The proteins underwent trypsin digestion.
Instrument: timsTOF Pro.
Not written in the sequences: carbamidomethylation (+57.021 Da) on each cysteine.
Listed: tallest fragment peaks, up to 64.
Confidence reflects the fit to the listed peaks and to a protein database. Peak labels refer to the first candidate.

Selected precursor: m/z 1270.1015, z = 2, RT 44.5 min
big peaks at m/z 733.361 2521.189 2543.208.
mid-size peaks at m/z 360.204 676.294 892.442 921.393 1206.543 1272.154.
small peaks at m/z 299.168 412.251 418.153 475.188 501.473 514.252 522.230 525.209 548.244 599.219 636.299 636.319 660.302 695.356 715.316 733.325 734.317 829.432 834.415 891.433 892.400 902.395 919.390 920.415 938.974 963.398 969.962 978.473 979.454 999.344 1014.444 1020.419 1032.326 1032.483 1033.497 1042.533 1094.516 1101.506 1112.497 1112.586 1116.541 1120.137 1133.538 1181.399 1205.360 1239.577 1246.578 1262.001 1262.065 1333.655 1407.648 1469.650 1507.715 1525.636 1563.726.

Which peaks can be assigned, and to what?
360.204 = y3 +NAR, 636.319 = y5 +FE, 733.361 = y6 +P, 834.415 = y7 +T, 891.433 = y8 +G, 978.473 = y9 +S, 1206.543 = y11 +NN, 1507.715 = y14 +TLS, 548.244 = b5, 676.294 = b6 +Q, 733.325 = b7 +G, 919.390 = b8 +W, 1032.483 = b9 +I, 1133.538 = b10 +T, 1333.655 = b12 +LS, 715.316 = b7-H2O

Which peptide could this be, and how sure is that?
STMDLQGWITLSNNSGTPFENAR, confident

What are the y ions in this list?
y3, y5, y6, y7, y8, y9, y11 and y14.